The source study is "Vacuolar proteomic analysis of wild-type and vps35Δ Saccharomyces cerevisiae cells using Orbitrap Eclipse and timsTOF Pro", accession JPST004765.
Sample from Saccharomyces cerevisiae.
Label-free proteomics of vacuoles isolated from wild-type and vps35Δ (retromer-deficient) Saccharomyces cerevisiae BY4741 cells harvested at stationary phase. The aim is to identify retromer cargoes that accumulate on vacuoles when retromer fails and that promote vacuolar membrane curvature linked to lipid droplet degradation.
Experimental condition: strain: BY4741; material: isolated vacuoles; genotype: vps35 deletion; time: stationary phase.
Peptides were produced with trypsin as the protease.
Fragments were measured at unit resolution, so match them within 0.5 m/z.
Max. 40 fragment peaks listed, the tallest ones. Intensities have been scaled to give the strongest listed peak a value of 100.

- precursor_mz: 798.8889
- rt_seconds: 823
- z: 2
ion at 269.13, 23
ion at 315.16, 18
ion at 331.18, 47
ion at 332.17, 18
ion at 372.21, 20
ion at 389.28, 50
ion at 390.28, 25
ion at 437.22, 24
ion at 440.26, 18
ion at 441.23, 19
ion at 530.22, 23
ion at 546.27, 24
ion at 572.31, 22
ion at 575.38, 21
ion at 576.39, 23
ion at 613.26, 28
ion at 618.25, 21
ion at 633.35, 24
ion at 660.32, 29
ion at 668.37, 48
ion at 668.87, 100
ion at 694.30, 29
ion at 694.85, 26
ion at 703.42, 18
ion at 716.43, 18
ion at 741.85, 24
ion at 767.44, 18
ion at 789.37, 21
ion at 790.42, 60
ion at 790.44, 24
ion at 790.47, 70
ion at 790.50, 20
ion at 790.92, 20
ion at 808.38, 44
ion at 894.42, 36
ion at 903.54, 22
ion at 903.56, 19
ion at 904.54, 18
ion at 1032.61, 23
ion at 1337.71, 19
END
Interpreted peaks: 331.18 (b3-18); 372.21 (y3-17); 389.28 (y3); 572.31 (y9-18(2+)); 575.38 (y4); 668.37 (y11(2+)); 694.30 (b6); 703.42 (y5); 741.85 (y12(2+)); 789.37 (b7-18); 790.47 (y6); 894.42 (b8); 903.54 (y7); 1032.61 (y8)
Sequence: NFSSEELSQK[+58.0055]LEK, probability 70%
Measured neutral mass: 1595.763 Da